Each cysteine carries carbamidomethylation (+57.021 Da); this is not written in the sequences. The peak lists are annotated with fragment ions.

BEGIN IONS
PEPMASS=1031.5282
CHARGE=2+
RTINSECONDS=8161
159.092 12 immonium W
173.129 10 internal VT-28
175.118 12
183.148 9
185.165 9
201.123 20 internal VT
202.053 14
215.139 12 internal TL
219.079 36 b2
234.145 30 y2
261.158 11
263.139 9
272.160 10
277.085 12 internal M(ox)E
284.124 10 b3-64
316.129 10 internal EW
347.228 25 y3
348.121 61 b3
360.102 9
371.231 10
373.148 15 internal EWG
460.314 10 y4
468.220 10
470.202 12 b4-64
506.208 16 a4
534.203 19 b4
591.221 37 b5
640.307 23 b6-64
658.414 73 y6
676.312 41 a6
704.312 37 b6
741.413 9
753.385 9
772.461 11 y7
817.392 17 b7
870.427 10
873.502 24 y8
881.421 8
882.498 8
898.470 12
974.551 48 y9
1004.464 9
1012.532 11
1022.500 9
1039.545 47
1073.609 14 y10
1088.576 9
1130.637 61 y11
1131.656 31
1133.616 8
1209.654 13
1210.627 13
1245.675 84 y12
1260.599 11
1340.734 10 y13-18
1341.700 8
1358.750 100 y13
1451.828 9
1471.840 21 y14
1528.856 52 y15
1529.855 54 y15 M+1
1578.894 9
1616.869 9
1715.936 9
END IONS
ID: AM(ox)EWGILDGVTTNPTLISK (prob. 0.99)
Modified residues: oxidation on M2
Theoretical neutral mass: 2061.0452 Da
Intensity explained: 74%
Backbone bonds with an ion: 15 of 18
Protein match: Probable transaldolase (tal, O66520)
Precursor neutral mass: 2061.042 Da
Residues the ladder does not order: A1-M2, P14-T15, S18-K19

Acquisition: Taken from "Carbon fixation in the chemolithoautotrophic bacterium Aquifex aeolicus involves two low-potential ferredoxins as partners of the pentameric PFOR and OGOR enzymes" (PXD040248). The sample was obtained from Aquifex aeolicus. Recorded for this sample: strain: VF5; material: cells; medium: SME mineral medium with thiosulfate under H2/CO2; time: late exponential phase; extract: total protein extract (5% SDS), S-Trap digestion. enzyme=trypsin. Tandem mass spectra were obtained on Q Exactive by means of HCD fragmentation.